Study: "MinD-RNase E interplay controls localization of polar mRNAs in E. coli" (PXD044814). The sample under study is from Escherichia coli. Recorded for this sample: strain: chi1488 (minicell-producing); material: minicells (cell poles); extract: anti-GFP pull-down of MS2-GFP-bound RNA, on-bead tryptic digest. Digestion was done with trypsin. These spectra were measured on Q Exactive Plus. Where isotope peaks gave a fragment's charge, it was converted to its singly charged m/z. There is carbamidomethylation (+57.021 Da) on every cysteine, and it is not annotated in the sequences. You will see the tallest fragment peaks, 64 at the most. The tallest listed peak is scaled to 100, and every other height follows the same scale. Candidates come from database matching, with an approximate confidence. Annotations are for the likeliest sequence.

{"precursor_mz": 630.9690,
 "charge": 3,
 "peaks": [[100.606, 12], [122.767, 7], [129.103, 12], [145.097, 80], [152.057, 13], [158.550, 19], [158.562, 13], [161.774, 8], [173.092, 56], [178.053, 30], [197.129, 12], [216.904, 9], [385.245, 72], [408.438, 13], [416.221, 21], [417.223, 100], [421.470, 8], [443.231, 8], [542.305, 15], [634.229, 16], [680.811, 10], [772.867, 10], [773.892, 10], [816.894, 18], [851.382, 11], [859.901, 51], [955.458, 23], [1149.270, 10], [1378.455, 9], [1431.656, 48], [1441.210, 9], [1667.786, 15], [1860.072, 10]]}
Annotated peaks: y8 = 955.458, y11++ +NQY = 680.811, y12 +A = 1431.656, y13++ +L = 772.867, y15++ +SS = 859.901, b2 +TA = 173.092, y15-NH3++ = 851.382, a2 = 145.097
Peptide: TASSLANQYHIDSEQAR
Assignment confidence: 90%
Theoretical neutral mass: 1889.8868 Da; Precursor mass error: -0.8 ppm; Observed mass: 1889.885 Da; Stretches of unproven order: T1-A2, N7-Y9, H10-R17